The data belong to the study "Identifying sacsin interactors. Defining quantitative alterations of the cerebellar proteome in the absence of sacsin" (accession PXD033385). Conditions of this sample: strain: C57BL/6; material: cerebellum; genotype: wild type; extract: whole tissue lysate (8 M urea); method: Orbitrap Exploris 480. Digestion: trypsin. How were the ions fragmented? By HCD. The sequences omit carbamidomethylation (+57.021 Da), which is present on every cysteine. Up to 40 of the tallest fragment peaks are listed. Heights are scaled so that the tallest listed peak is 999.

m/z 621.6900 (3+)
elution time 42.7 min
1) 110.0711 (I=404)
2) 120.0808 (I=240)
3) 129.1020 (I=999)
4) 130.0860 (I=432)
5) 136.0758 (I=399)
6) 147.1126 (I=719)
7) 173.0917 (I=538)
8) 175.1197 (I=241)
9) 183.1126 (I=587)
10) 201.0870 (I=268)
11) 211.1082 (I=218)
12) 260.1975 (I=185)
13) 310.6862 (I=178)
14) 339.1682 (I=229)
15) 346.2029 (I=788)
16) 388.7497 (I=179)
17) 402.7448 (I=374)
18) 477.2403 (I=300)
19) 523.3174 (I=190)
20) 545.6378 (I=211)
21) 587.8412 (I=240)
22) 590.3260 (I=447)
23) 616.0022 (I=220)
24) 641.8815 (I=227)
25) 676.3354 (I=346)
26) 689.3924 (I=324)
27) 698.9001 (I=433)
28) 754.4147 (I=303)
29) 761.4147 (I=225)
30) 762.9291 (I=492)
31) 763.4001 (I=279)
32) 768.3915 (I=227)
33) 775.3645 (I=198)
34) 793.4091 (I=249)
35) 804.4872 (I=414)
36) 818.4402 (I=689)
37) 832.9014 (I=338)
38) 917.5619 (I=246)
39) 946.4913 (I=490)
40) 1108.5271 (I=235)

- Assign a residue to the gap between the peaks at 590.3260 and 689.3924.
  Measured gap 99.0664 versus residue mass 99.0684: a match to valine (V).

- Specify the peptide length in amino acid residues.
  Peptide length = 16 residues.

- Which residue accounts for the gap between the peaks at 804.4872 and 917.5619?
  The gap is 113.0747, which matches leucine or isoleucine (L/I), residue mass 113.0841.

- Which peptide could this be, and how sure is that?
  VLRHNALIQEVISQSR
Estimated confidence: 0.99
Other contenders: none close

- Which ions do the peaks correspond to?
  110.07 → imm. H
175.12 → y(1)
310.69 → b(5)++
346.20 → b(6)++
402.74 → b(7)++
477.24 → y(4)
523.32 → b(9)++
587.84 → b(10)++
590.33 → y(5)
689.39 → y(6)
804.49 → b(7)
818.44 → y(7)
917.56 → b(8)
946.49 → y(8)

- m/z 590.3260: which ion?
  That's y(5) at m/z 590.3260, in other words the last 5 residues (ISQSR), charge 1+.

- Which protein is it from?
  Cullin-2 (CUL2, Q13617, Homo sapiens), residues 693 to 708 (other genes whose proteins hold it: 1).